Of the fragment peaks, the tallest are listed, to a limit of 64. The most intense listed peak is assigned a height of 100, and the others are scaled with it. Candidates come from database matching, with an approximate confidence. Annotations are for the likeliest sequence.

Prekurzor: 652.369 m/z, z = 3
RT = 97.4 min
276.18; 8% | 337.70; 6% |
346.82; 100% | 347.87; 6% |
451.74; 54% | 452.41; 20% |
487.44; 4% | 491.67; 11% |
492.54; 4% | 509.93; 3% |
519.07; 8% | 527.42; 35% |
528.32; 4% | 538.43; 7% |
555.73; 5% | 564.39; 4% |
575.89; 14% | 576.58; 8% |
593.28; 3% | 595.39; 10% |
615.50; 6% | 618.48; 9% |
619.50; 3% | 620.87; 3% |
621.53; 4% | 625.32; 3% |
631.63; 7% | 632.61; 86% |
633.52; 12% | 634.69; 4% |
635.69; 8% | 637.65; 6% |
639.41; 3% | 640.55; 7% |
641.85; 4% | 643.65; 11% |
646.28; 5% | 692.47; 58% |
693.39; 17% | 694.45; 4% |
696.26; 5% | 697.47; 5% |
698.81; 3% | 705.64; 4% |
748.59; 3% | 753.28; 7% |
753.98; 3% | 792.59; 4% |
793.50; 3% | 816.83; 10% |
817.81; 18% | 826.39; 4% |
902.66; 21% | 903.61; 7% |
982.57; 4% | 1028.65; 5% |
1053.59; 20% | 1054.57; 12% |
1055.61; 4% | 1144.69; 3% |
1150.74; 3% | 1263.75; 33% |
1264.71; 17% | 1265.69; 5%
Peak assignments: 538.43 [y2], 595.39 [y3], 692.47 [y4], 346.82 [y4^2], 902.66 [y6], 451.74 [y6^2], 487.44 [y7^2], 982.57 [b6], 491.67 [b6^2], 1053.59 [b7], 527.42 [b7^2], 1150.74 [b8], 575.89 [b8^2], 1263.75 [b9], 632.61 [b9^2], 693.39 [y4+i], 903.61 [y6+i], 1054.57 [b7+i], 1264.71 [b9+i]
Best match: (+304.21)-TTTENMAPIPGSK(+304.21) (99%)
Molecular formula: C72[13C]14H145N17[15N]4O27S; Matched intensity: 66%; Backbone bonds with an ion: 6 of 12; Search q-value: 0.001; Protein: Centrosome-associated protein 350 (CEP350, Q5VT06); Taxon: Homo sapiens

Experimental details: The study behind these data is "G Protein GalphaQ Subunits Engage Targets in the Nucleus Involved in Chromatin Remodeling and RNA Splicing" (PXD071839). This sample is of Homo sapiens origin. Recorded for this sample: strain: HEK293A; material: cells; extract: streptavidin pulldown of biotinylated proteins; multiplexed conditions: Galphaq(Q209L)-TurboID, Galphaq(wild type)-TurboID, TurboID-CaaX control. For digestion, trypsin was used. Instrument: Orbitrap Fusion (fragmentation by CID). Fragment tolerance: 0.5 m/z.